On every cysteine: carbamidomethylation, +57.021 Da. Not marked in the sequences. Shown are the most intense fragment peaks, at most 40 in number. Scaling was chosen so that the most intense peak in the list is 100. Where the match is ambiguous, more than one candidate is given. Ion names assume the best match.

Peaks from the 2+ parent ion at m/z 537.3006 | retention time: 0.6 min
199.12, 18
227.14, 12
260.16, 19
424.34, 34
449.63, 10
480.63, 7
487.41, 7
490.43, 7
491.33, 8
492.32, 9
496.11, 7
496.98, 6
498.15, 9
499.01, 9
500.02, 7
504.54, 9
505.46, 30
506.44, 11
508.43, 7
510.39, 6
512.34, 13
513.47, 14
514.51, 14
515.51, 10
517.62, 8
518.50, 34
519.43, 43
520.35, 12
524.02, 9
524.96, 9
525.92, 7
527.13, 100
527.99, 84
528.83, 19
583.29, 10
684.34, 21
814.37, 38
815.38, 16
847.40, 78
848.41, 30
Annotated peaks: [(847.40, "y7"), (814.37, "b7"), (424.34, "y7^2+"), (848.41, "y7 M+1"), (684.34, "y6"), (260.16, "y2"), (199.12, "a2"), (815.38, "b7 M+1"), (512.34, "y4"), (227.14, "b2"), (583.29, "y5"), (491.33, "b4"), (480.63, "y8^2+")]
Leading candidate: LIYTAHDLK
Assignment confidence: 0.99
Alternative assignments: none
Mods: none
Elemental formula: C50H80N12O14
Precursor error: -4.7 ppm
Share of listed intensity explained: 38%
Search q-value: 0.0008

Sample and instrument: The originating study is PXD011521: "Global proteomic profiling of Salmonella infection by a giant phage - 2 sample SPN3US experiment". enzyme=trypsin. Measurements were performed with LTQ Orbitrap Velos as the instrument. Expect fragment mass errors of up to 0.5 m/z.